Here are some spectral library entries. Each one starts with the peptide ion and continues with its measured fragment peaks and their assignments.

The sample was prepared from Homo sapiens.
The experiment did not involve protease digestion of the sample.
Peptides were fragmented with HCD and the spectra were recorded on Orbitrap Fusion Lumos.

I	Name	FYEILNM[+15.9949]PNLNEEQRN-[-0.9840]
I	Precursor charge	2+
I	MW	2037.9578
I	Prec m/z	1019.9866
# Peak m/z|int|ion
111.413|4|
120.081|8|immonium F
125.543|4|
129.102|8|
130.215|4|
132.065|7|
136.076|6|immonium Y
150.029|5|
152.057|8|
155.081|8|
171.076|12|
178.213|13|
178.222|14|
197.130|5|
198.839|5|
200.190|5|
201.086|8|
203.091|5|
219.123|5|
225.129|6|
226.119|7|
238.665|7|
258.109|18|int EQ
283.144|26|a2
311.139|22|b2
324.335|7|
346.180|6|
389.167|13|
391.169|7|
406.195|6|int YEI
440.181|27|b3
459.047|6|
545.281|13|y4
553.264|9|b4
561.593|6|
647.891|7|
674.321|7|y5
690.311|8|
707.489|7|
711.005|7|
788.362|11|y6
956.568|6|
988.501|9|
1087.189|8|
1095.518|10|y9-NH3
1100.525|8|
1112.544|100|y9
1195.575|15|y10-CH4SO
1259.587|10|y10
1309.623|24|y11-CH4SO
1373.628|10|y11
1374.620|11|y11 M+1
1423.712|12|
1486.704|9|y12
1671.240|7|
Est. probability: 0.99

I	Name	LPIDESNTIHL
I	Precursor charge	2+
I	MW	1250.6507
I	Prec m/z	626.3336
# Peak m/z|int|ion
110.071|29|immonium H
120.081|15|
129.102|10|
132.102|24|y1
133.065|15|
136.076|28|
165.055|15|
182.081|27|
183.149|72|a2
197.129|11|
211.144|65|b2
213.087|9|
229.154|8|
243.134|21|
251.150|8|y2-H2O
254.161|25|
269.161|68|y2
284.124|33|
295.165|11|
326.170|16|int PID
342.239|37|
343.242|48|
360.191|9|
365.192|15|
376.150|9|
381.177|8|
382.180|9|
382.219|9|
455.214|12|int PIDE
458.270|10|
467.269|13|
467.308|8|
478.278|16|
490.285|8|
495.263|28|
495.305|13|
504.244|14|
512.320|10|
513.314|24|
560.786|15|b10++
569.791|100|y10++
609.373|25|
620.309|8|
633.253|11|
642.274|9|
684.369|18|y6
734.919|10|
735.336|14|
739.329|8|
797.345|7|
813.413|20|y7
843.420|57|
852.409|14|b8-H2O
863.396|11|
870.419|14|b8
910.425|13|y8-H2O
928.434|95|y8
956.504|72|
983.509|8|b9
992.436|19|
1041.515|51|y9
1069.585|18|
1121.482|12|
1138.573|20|y10
Est. probability: 0.99

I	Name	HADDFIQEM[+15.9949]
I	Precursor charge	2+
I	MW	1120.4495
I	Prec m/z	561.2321
# Peak m/z|int|ion
110.071|27|immonium H
120.081|14|immonium F
129.102|13|
132.102|9|
136.076|26|
149.026|6|
159.113|9|
165.055|8|
166.053|92|y1
173.129|6|
182.081|11|
195.076|9|
197.128|7|
209.103|20|b2
213.087|42|
215.139|12|
241.082|6|
243.134|23|
258.109|10|int QE
259.075|26|
277.085|76|y2-H2O
295.096|24|y2
315.166|8|
324.130|6|b3
326.208|7|
329.117|6|
342.130|6|
387.134|6|
388.117|24|
399.675|8|
405.144|27|y3-H2O
406.125|11|y3-NH3
412.220|8|
423.156|8|y3
435.685|5|
435.783|6|
439.157|23|b4
444.693|6|
444.787|7|
464.197|7|
479.299|5|
501.255|14|
502.300|6|
529.234|6|prec-CH4SO++
529.743|9|
552.238|8|
552.829|16|
558.232|20|a5
568.215|6|b5-H2O
586.226|100|b5
671.315|31|a6
681.298|9|b6-H2O
699.310|82|b6
715.306|27|
716.339|11|
753.498|11|
798.343|5|
799.373|6|a7
827.370|47|b7
862.339|20|
916.561|9|
939.386|6|b8-NH3
956.412|21|b8
991.382|17|
Est. probability: 0.99